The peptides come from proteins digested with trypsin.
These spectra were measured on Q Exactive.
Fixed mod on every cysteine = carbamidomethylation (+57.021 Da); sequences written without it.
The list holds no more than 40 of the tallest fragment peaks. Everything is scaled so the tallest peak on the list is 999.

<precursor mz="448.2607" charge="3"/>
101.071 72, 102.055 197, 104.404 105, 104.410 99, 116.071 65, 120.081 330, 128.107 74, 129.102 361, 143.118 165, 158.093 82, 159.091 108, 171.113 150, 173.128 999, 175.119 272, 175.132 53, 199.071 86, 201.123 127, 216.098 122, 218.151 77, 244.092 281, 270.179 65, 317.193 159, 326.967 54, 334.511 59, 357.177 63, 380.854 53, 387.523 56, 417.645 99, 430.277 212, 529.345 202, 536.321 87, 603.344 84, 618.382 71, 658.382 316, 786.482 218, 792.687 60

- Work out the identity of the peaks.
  {"y1 +R": 175.119, "y3 +AA": 317.193, "y4 +L": 430.277, "y5 +V": 529.345, "y6 +E": 658.382, "y7 +K": 786.482, "b2 +SL": 201.123, "y1-NH3": 158.093, "a2": 173.128, "NE-CO internal": 216.098, "NE internal": 244.092, "LNE internal": 357.177, "immonium E": 102.055}

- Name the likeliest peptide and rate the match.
  SLNEIKEVLAAR
Posterior probability: 99%